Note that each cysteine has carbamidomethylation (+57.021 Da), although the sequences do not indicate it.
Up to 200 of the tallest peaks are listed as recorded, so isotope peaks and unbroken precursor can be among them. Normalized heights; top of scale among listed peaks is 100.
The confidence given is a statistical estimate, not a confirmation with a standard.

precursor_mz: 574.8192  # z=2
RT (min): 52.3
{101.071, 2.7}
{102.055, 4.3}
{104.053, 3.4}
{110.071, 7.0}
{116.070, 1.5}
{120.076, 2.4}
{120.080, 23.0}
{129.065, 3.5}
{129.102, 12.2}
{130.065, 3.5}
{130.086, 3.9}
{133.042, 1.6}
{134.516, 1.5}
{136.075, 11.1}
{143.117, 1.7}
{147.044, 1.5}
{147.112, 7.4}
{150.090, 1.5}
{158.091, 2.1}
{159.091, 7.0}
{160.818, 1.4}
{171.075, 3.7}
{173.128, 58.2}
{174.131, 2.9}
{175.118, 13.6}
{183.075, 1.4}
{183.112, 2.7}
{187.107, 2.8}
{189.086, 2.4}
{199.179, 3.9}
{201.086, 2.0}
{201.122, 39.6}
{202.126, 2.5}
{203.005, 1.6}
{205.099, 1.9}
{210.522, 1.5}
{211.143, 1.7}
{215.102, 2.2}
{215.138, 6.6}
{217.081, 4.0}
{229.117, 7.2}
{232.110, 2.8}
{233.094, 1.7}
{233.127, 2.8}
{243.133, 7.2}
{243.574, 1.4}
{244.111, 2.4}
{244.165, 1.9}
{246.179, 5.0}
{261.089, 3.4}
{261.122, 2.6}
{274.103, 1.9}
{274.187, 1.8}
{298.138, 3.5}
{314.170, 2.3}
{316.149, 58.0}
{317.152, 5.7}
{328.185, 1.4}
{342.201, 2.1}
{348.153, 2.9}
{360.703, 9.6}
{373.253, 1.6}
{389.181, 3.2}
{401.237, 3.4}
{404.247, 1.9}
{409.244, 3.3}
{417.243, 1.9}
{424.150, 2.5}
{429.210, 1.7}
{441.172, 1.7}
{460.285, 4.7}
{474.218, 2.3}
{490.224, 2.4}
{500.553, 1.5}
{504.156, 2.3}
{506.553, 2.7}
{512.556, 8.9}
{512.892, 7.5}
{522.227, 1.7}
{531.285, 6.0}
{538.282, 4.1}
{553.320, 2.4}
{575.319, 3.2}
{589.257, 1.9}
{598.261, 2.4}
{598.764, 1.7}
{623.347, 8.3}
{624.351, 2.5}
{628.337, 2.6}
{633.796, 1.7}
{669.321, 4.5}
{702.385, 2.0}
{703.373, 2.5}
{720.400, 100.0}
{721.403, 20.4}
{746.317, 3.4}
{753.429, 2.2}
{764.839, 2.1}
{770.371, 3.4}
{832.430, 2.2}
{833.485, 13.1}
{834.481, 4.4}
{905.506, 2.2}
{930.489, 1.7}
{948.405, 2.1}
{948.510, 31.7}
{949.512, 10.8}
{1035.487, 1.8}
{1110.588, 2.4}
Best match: SLDLPYSVVR
Confidence: firm
Lower-ranked matches: none close
Error: +0.1 ppm; Matched intensity: 63%; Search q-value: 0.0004; Precursor neutral mass: 1147.624 Da; Peptide ends: one end was not made by the enzyme; Stretches of unproven order: S1-L2
Peak identities: 720.400 y6, 173.128 a2, 316.149 b3, 201.122 b2, 948.510 y8, 721.403 y6 M+1, 175.118 y1, 833.485 y7, 136.075 imm Y, 949.512 y8 M+1, 360.703 y6(2+), 623.347 y5, 229.117 int. LD, 317.152 b3 M+1, 460.285 y4, 834.481 y7 M+1, 298.138 b3-H2O, 348.153 int. PYS, 174.131 a2 M+1, 187.107 int. SV, 233.127 int. PY-CO, 183.112 b2-H2O, 261.122 int. PY, 624.351 y5 M+1, 703.373 y6-NH3, 202.126 b2 M+1, 158.091 y1-NH3, 342.201 int. LDL, 702.385 y6-H2O, 417.243 y7(2+), 274.187 y2, 211.143 int. LP, 373.253 y3

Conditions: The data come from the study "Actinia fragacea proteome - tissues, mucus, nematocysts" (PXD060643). This sample is of Actinia fragacea origin. The digest was prepared with trypsin. For these measurements the instrument was Q Exactive HF.